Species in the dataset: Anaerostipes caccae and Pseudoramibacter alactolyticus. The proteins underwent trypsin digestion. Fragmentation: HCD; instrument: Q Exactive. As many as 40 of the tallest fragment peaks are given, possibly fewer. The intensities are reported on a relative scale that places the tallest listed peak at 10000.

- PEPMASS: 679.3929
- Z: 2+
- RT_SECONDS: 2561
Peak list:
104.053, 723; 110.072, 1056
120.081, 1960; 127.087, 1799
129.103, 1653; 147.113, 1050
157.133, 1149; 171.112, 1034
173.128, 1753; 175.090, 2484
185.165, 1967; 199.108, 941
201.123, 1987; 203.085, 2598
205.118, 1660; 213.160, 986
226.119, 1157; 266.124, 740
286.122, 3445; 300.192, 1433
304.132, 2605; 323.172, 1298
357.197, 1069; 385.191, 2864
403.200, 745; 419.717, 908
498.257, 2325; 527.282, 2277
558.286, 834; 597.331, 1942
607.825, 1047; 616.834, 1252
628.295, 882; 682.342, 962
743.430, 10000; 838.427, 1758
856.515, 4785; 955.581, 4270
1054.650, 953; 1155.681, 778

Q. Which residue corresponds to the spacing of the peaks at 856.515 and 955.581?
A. They sit 99.066 apart, and that matches valine (V) (residue mass 99.068).

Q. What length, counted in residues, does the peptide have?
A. Residue count: 13.

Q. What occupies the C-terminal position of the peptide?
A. That is lysine (K).

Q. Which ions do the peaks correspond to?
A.
- y1, 147.11
- y7, 743.43
- y8, 856.52
- y9, 955.58
- y10, 1054.65
- b2, 203.09
- b3, 304.13
- b4, 403.20
- y1-H2O, 129.10
- b3-H2O, 286.12
- b4-H2O, 385.19
- a2, 175.09
- internal-PT-CO, 171.11
- internal-TV-CO, 173.13
- internal-VL-CO, 185.17
- internal-PT, 199.11
- internal-TV, 201.12
- internal-VL, 213.16
- internal-TVV, 300.19
- internal-PTGEI, 498.26
- immonium M, 104.05

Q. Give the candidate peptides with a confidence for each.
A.
  AMTVVLPTGEIVK (prob. 99%)

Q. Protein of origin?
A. Glycolate oxidase, subunit GlcD (ANACAC_01345, B0MCQ3, Anaerostipes caccae), residues 172 to 184.

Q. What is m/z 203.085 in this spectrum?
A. The signal at m/z 203.085 is annotated b2: the first 2 residues (AM), charge 1+.

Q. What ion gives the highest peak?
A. m/z 743.430 = y7; the last 7 residues (PTGEIVK), charge 1+.

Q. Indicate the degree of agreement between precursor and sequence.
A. Calculated m/z 679.3916 implies an error of +1.9 ppm.